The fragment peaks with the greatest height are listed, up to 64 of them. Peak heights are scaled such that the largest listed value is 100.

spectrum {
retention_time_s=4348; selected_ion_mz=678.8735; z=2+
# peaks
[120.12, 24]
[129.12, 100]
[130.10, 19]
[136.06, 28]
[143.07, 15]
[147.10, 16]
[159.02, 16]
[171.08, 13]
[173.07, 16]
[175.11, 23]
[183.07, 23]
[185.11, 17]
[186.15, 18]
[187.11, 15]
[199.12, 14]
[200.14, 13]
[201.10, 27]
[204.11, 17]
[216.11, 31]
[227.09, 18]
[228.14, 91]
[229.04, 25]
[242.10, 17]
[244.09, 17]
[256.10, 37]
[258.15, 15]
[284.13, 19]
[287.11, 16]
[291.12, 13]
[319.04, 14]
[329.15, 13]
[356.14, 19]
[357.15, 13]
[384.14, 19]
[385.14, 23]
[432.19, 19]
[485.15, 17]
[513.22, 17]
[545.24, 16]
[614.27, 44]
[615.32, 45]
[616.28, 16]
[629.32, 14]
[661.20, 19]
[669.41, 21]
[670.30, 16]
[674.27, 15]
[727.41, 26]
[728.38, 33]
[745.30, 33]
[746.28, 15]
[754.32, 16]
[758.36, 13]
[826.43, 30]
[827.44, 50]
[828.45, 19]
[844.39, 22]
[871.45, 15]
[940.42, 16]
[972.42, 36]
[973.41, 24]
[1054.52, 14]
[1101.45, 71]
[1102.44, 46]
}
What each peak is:
mz,ion
147.10,y1
204.11,y2
319.04,y3
432.19,y4
545.24,y5
674.27,y6
745.30,y7
844.39,y8
972.42,y9
1101.45,y10
256.10,b2
385.14,b3
513.22,b4
228.14,a2
485.15,a4
129.12,a1 or y1-H2O
746.28,y7 M+1
973.41,y9 M+1
1102.44,y10 M+1
Candidates, best first:
#1 [+57.0215]-VVEQVAEILDGK (60%)

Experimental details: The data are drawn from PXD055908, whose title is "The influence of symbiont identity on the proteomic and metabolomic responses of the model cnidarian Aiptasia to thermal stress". Species of origin: Exaiptasia diaphana. Cleaved with trypsin. The measurements used Orbitrap Fusion Lumos as the mass spectrometer and HCD for fragmentation. Fragment m/z values are accurate only to about 0.5.